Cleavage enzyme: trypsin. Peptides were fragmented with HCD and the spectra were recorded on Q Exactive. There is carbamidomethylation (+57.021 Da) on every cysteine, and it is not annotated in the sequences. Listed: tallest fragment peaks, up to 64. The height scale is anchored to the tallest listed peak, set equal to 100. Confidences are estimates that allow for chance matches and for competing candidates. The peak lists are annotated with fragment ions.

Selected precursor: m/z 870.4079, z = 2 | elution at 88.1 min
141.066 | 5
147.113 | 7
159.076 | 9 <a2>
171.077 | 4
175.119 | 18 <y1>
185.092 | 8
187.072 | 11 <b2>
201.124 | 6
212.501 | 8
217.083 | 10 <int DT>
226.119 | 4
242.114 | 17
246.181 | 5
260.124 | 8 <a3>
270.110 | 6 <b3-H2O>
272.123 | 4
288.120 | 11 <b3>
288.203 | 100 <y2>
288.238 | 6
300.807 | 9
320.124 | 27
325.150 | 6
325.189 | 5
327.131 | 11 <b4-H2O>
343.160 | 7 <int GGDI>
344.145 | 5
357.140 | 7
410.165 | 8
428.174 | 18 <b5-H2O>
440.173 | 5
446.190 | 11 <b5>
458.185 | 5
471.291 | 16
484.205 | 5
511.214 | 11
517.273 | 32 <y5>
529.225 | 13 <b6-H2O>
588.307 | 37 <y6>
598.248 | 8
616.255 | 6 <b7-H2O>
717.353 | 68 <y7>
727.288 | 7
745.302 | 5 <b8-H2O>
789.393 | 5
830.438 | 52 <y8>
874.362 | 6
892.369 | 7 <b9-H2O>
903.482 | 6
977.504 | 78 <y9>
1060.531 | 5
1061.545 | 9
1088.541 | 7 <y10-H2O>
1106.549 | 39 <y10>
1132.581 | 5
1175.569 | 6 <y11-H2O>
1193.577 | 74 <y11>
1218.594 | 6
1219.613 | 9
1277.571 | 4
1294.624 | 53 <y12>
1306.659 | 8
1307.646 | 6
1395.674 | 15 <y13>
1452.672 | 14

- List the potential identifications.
  ADTGTTSEFIEAGGDIR, probability 0.99

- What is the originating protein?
  Fibrinogen alpha chain (Fga, P06399), residues 20 to 36.